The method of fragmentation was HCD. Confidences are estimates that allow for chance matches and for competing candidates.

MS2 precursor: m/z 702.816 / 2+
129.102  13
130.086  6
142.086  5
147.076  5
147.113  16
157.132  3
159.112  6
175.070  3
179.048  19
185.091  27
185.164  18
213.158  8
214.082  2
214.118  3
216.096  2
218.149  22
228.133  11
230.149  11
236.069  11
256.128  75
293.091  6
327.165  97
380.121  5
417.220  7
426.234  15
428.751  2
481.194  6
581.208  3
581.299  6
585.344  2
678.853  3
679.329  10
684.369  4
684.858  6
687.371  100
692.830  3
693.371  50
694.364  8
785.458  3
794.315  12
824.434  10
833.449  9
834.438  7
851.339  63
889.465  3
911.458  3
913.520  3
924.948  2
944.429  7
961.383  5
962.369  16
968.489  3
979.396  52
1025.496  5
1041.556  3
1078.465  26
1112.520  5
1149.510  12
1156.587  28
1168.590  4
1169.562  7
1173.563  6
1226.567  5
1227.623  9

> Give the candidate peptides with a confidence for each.
[Acetyl]-AAAAVQGGRSGGSGGC[Carbamidomethyl]
Estimated probability: 99%
Alternative assignments: none found

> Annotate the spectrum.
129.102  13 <?>
130.086  6 <?>
142.086  5 <?>
147.076  5 <?>
147.113  16 <?>
157.132  3 <?>
159.112  6 <?>
175.070  3 <?>
179.048  19 <y1>
185.091  27 <b2>
185.164  18 <?>
213.158  8 <?>
214.082  2 <?>
214.118  3 <AAA internal>
216.096  2 <?>
218.149  22 <?>
228.133  11 <a3>
230.149  11 <?>
236.069  11 <y2>
256.128  75 <b3>
293.091  6 <y3>
327.165  97 <b4>
380.121  5 <y4>
417.220  7 <?>
426.234  15 <b5>
428.751  2 <?>
481.194  6 <y11-H2O²⁺>
581.208  3 <?>
581.299  6 <?>
585.344  2 <?>
678.853  3 <?>
679.329  10 <?>
684.369  4 <?>
684.858  6 <?>
687.371  100 <?>
692.830  3 <?>
693.371  50 <?>
694.364  8 <?>
785.458  3 <?>
794.315  12 <y9>
824.434  10 <b9>
833.449  9 <?>
834.438  7 <?>
851.339  63 <y10>
889.465  3 <?>
911.458  3 <b10>
913.520  3 <?>
924.948  2 <?>
944.429  7 <?>
961.383  5 <y11-H2O>
962.369  16 <y11-NH3>
968.489  3 <b11>
979.396  52 <y11>
1025.496  5 <?>
1041.556  3 <?>
1078.465  26 <y12>
1112.520  5 <?>
1149.510  12 <y13>
1156.587  28 <?>
1168.590  4 <?>
1169.562  7 <b14>
1173.563  6 <?>
1226.567  5 <?>
1227.623  9 <?>

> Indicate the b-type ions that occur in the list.
b2, b3, b4, b5, b9, b10, b11 and b14.

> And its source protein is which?
Signal peptidase complex subunit 2 (SPCS2, Q15005), residues 2 to 17.

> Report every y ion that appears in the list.
y1, y2, y3, y4, y9, y10, y11, y12 and y13.